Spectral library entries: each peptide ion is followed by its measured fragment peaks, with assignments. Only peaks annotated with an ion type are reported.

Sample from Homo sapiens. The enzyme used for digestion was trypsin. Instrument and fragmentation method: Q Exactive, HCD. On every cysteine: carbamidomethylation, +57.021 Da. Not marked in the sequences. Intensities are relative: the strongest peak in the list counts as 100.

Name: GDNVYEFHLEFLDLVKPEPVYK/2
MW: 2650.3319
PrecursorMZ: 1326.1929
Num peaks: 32
287.102 14 b3
310.181 16 y2
358.176 10 a4
360.194 7 int. PVY
386.173 15 b4
423.228 11 int. PEPV
506.304 65 y4
678.270 10 b6
714.391 12 y6-18
732.400 100 y6
825.339 10 b7
860.496 44 y7
914.018 9 y15^2
962.413 38 b8
987.528 13 y16^2
1047.492 8 a9
1072.654 32 y9
1075.495 34 b9
1171.592 6 b20^2
1187.681 16 y10
1204.548 35 b10
1240.128 9 y20^2
1300.729 18 y11
1317.678 20 precursor-17^2
1464.672 15 b12
1576.848 35 y13
1579.707 32 b13
1689.920 32 y14
1692.781 24 b14
1791.831 46 b15
1826.971 26 y15
1919.967 22 b16
Certainty: very high

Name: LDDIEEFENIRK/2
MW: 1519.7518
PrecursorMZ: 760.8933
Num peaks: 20
120.082 46 Imm-F
129.103 49 y1-18
130.088 16 y1-17
147.115 35 y1
201.127 41 a2
229.122 29 b2
344.147 100 b3
358.166 14 int. DIE
473.195 13 int. DDIE
530.339 15 y4
589.314 16 y9^2
646.833 21 y10^2
659.383 19 y5
704.353 14 y11^2
751.892 19 precursor-18^2
806.461 43 y6
935.500 57 y7
1064.549 91 y8
1159.589 26 y9-18
1292.661 17 y10
Certainty: very high

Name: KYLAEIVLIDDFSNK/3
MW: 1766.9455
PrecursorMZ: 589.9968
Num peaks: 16
129.104 100 y1-18
130.087 37 y1-17
136.077 70 Imm-Y
147.116 71 y1
261.156 32 y2
348.190 29 y3
495.261 18 y4
605.342 51 b5
610.291 35 y5
718.424 89 b6
725.324 90 y6
817.494 70 b7
820.452 29 y14^2
838.397 73 y7
930.556 30 b8
951.488 50 y8
Certainty: very high